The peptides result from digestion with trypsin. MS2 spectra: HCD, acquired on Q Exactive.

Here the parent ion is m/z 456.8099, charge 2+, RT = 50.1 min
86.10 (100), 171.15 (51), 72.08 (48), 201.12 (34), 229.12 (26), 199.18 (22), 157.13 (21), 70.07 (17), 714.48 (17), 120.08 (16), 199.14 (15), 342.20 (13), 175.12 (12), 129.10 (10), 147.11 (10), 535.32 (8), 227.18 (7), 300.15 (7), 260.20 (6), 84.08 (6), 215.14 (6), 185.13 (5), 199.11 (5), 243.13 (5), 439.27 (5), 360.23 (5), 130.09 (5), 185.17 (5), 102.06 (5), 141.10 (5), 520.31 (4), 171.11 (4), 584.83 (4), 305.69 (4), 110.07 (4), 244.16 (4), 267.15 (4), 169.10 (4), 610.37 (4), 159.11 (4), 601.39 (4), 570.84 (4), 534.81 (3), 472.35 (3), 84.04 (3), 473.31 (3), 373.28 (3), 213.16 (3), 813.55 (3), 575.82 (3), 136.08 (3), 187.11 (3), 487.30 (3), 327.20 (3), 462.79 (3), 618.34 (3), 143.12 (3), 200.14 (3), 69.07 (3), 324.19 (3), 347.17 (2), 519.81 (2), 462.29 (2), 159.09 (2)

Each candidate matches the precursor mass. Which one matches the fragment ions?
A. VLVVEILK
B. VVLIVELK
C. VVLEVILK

VVLEVILK, listed as C.

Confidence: 0.99
Marked peaks: 72.08 (imm V), 84.04 (imm E-H2O), 84.08 (imm K-NH3), 86.10 (imm L/I), 102.06 (imm E), 129.10 (y1-H2O), 130.09 (y1-NH3), 147.11 (y1), 171.15 (a2), 185.17 (internal-VL-CO), 199.14 (b2), 199.18 (internal-IL-CO), 201.12 (internal-EV-CO), 213.16 (internal-VL), 215.14 (internal-LE-CO), 227.18 (internal-IL), 229.12 (internal-EV), 243.13 (internal-LE), 260.20 (y2), 324.19 (internal-VLE-H2O), 342.20 (internal-VLE), 373.28 (y3), 472.35 (y4), 601.39 (y5), 714.48 (y6), 813.55 (y7)